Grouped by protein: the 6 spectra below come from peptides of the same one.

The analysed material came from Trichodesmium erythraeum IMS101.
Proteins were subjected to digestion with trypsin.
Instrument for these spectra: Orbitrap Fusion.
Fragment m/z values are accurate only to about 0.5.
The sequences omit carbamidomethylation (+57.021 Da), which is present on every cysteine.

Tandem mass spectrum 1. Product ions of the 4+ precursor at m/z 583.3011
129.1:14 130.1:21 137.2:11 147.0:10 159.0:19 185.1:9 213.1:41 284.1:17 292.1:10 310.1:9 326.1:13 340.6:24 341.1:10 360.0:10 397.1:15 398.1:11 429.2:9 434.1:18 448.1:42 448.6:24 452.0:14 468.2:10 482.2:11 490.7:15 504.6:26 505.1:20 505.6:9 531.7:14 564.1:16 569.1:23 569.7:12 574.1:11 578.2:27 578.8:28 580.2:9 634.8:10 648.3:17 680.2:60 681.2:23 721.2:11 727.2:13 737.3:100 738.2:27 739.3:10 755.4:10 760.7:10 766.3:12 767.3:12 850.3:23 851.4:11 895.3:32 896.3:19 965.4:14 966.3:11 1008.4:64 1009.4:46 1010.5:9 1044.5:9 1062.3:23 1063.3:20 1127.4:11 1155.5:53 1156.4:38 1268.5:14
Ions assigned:
y1 147.0
y2 310.1
y3 397.1
y6 680.2
y6 2+ 340.6
y7 737.3
y8 850.3
y9 965.4
y10 1062.3
y10 2+ 531.7
b4 2+ 213.1
b6 580.2
b7 766.3
b8 895.3
b8 2+ 448.1
b9 1008.4
b9 2+ 504.6
b10 1155.5
b10 2+ 578.2
b11 1268.5
b11 2+ 634.8
b10-H2O 2+ 569.1
y2-H2O or y5 2+ 292.1
imm W 159.0
y6 iso1 681.2
y7 iso1 738.2
y8 iso1 851.4
b8 iso1 896.3
y9 iso1 966.3
b9 iso1 1009.4
y10 iso1 1063.3
b10 iso1 1156.4
Likeliest peptide: KGHTGVWELFIPDIGPGESYK
Probability correct: 99%

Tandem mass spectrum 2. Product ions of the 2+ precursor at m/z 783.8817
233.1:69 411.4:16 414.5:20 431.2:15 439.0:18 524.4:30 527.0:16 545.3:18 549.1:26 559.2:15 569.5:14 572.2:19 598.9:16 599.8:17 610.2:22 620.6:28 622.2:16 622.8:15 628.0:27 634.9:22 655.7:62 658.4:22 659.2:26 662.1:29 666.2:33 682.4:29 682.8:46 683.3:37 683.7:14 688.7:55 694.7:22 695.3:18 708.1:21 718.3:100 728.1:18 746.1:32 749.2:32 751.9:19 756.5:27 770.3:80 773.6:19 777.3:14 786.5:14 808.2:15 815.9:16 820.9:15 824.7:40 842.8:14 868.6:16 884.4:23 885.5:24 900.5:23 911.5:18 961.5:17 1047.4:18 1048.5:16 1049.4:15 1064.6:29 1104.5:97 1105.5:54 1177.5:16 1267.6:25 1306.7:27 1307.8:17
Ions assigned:
y6 756.5
y7 884.4
y8 1047.4
y8 2+ 524.4
y9 1104.5
y10 1267.6
y11 2+ 682.8
b6 683.3
y5-H2O 610.2
y9 iso1 1105.5
Likeliest peptide: SDPYGYQQEVRPK
Probability correct: 99%

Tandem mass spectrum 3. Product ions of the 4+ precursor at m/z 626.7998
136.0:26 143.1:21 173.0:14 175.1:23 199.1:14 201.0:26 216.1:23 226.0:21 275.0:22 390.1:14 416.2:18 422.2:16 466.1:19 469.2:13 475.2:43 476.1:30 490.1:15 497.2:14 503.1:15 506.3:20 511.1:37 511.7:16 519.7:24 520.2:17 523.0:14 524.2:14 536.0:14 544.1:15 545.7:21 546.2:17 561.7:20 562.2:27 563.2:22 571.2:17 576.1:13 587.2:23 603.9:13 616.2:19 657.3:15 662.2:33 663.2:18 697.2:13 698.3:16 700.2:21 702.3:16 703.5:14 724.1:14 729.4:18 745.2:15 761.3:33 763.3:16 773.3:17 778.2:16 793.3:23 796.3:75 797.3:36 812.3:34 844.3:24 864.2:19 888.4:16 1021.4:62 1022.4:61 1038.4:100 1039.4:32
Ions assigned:
y1 175.1
y3 475.2
y4 562.2
y6 796.3
y8 1021.4
y8 2+ 511.1
b2 173.0
b4 416.2
b6 662.2
b7 761.3
b8-H2O 844.3
b10 2+ or y9 2+ 561.7
imm Y 136.0
b6 iso1 663.2
y6 iso1 797.3
Likeliest peptide: DGKDFVVTVCNFTPQPHSHYR
Probability correct: 99%

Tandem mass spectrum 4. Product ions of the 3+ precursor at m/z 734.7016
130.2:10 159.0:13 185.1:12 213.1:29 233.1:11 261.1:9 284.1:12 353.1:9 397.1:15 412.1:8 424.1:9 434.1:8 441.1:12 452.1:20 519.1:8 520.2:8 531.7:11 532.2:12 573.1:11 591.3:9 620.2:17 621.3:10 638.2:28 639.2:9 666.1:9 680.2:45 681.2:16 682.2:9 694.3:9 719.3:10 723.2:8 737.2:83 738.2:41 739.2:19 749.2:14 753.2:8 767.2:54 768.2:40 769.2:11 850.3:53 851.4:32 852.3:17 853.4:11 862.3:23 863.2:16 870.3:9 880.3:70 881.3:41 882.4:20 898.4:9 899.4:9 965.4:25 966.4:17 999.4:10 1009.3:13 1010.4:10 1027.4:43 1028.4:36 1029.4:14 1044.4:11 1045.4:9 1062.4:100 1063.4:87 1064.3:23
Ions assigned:
y3 397.1
y6 680.2
y7 737.2
y8 850.3
y9 965.4
y10 1062.4
y10 2+ 532.2
b4 353.1
b5 452.1
b6 638.2
b7 767.2
b8 880.3
b9 1027.4
y7-H2O 719.3
b5-H2O 434.1
b6-H2O 620.2
b7-H2O 749.2
b8-H2O 862.3
b9-H2O 1009.3
a5 424.1
a9 999.4
imm W 159.0
b6 iso1 639.2
y6 iso1 681.2
y7 iso1 738.2
y8 iso1 851.4
b8-H2O iso1 863.2
b8 iso1 881.3
y9 iso1 966.4
Likeliest peptide: GHTGVWELFIPDIGPGESYK
Probability correct: 98%

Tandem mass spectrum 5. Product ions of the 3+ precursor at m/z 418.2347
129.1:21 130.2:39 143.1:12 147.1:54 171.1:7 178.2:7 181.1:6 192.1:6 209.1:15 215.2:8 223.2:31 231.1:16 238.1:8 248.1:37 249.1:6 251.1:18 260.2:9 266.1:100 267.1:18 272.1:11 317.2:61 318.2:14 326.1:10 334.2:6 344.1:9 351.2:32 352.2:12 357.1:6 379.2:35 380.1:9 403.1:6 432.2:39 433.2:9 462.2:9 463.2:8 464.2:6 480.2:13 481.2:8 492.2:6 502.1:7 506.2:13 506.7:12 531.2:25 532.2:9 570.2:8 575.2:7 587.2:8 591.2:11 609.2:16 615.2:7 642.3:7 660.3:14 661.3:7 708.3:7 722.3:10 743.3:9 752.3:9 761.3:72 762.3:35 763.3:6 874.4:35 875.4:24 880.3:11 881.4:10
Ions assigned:
y1 147.1
y2 260.2
y3 317.2
y4 432.2
y5 531.2
y5 2+ 266.1
y6 660.3
y7 761.3
y8 874.4
y9 2+ 506.2
y11 2+ 570.2
b2 171.1
b4 379.2
b5 492.2
b7 722.3
y1-H2O 129.1
y6-H2O 642.3
y7-H2O 743.3
b6-H2O 575.2
a2 143.1
a4 351.2
b4 iso1 380.1
y4 iso1 433.2
y5 iso1 532.2
y6 iso1 661.3
y7 iso1 762.3
y8 iso1 875.4
Likeliest peptide: LGAHITEVDGIK
Probability correct: 99%

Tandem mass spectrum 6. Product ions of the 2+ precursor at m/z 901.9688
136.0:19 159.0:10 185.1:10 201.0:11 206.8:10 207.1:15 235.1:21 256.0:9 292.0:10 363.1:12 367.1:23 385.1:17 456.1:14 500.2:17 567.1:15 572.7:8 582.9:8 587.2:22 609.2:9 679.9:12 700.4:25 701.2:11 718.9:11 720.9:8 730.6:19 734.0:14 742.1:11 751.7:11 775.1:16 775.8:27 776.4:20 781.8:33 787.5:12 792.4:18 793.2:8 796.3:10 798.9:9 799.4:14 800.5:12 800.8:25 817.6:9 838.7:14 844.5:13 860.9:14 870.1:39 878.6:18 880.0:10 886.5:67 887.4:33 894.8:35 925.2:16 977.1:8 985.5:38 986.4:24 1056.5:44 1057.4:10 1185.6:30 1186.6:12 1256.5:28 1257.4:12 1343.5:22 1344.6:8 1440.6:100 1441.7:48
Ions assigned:
y4 500.2
y5 587.2
y6 700.4
y7 799.4
y8 886.5
y9 985.5
y10 1056.5
y11 1185.6
y12 1256.5
y13 1343.5
y14 1440.6
y14 2+ 720.9
b2 235.1
b3 363.1
y3-H2O 385.1
a2 207.1
imm Y 136.0
y6 iso1 701.2
y8 iso1 887.4
y10 iso1 1057.4
y11 iso1 1186.6
y12 iso1 1257.4
y13 iso1 1344.6
y14 iso1 1441.7
Likeliest peptide: AYQPSAEAVSVISPIDR
Probability correct: 99%

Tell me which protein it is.
1,4-alpha-glucan branching enzyme GlgB (glgB, Q114I1).

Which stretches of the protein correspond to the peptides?
AYQPSAEAVSVISPIDR (40-56), LGAHITEVDGIK (126-137), KGHTGVWELFIPDIGPGESYK (169-189), GHTGVWELFIPDIGPGESYK (170-189), SDPYGYQQEVRPK (203-215), DGKDFVVTVCNFTPQPHSHYR (671-691).

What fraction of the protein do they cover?
84/776 residues (11%).